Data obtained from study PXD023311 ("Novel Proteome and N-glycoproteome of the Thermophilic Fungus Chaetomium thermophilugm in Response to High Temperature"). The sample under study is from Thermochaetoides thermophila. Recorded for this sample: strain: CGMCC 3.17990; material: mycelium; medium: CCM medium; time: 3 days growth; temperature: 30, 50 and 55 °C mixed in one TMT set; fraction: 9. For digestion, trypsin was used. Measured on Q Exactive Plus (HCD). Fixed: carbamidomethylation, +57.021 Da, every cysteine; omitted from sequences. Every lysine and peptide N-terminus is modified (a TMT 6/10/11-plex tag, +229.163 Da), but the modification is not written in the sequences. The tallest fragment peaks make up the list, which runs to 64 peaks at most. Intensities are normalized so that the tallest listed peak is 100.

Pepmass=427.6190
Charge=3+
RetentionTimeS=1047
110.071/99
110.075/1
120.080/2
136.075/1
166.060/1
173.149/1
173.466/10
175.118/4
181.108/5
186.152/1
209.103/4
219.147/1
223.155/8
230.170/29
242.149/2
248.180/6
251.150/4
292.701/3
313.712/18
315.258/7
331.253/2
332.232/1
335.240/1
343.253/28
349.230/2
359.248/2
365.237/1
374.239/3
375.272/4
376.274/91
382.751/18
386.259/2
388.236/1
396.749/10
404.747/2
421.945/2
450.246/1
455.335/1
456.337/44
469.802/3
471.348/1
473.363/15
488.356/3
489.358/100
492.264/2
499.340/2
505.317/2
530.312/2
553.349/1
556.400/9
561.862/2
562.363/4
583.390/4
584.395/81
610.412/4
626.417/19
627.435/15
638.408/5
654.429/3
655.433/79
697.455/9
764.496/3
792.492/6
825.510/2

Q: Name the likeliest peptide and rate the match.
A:
- LLQAHIK [confident]

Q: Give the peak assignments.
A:
489.358	y2
110.071	imm(H)
376.274	y1
584.395	b3
655.433	b4
456.337	b2
230.170	intact tag
343.253	b1
626.417	y3
313.712	y3^2
627.435	a4
396.749	b5^2
556.400	a3
697.455	y4
223.155	int(HI-CO)
315.258	a1
792.492	b5
181.108	int(AH-CO)
638.408	b4-NH3
209.103	int(AH)
251.150	int(HI)
764.496	a5
469.802	y6^2
349.230	y4^2
825.510	y5
421.945	parent-NH3^3
242.149	int(LQ)
404.747	y5-NH3^2
359.248	y1-NH3
388.236	b5-NH3^2
471.348	y2-H2O
450.246	int(LQAH)

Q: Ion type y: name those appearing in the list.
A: y1, y2, y3, y4, y5 and y6.

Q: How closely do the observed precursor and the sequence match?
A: theoretical_mz=427.6200; error=-2.4 ppm.

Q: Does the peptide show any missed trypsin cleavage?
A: None present.

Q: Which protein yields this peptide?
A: Uncharacterized protein (CTHT_0051220, G0SDB8, Chaetomium thermophilum), residues 110 to 116.